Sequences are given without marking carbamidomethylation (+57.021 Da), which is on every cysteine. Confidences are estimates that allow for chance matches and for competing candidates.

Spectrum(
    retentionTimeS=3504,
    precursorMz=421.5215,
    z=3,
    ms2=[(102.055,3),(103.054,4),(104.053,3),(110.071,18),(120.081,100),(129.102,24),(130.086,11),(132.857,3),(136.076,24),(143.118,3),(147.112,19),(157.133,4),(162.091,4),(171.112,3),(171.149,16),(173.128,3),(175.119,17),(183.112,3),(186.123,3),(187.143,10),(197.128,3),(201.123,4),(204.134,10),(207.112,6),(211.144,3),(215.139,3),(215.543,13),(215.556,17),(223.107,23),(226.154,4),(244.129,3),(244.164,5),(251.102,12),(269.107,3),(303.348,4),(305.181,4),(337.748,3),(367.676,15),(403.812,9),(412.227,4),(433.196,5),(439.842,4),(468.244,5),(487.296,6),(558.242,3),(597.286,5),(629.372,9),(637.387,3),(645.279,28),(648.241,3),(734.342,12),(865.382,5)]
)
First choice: FSYMHEYTGK
Posterior probability: 99%
Mods: none
Elemental formula: C58H79N13O17S
Monoisotopic mass: 1261.5438 Da
Backbone bonds with an ion: 8 of 9
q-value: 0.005
Precursor neutral mass: 1261.543 Da
Order not fixed by the main ion series: S2-Y3
Explained peaks: 120.081 [immonium F]; 129.102 [y(1)-H2O]; 136.076 [immonium Y]; 223.107 [internal SY-CO]; 147.112 [y(1)]; 110.071 [immonium H]; 367.676 [y(6)^2+]; 734.342 [y(6)]; 251.102 [internal SY]; 130.086 [y(1)-NH3]; 204.134 [y(2)]; 207.112 [a(2)]; 468.244 [y(4)]; 597.286 [y(5)]; 433.196 [y(7)^2+]; 865.382 [y(7)]; 305.181 [y(3)]; 186.123 [y(2)-H2O]; 558.242 [y(9)^2+]; 269.107 [internal MH]; 102.055 [immonium E]; 104.053 [immonium M]

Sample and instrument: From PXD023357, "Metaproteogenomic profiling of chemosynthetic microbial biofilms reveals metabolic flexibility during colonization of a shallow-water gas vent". Sample conditions: organism: microbial mat metagenome (Epsilon- and Gammaproteobacteria); material: filamentous microbial biofilm; setting: shallow-water marine gas vent, about 3 m depth; extract: total protein, Laemmli buffer and urea, in-gel trypsin digest; method: label-free nanoLC-MS/MS, C18, Q Exactive HF, data-dependent acquisition. Protein digestion was performed with trypsin.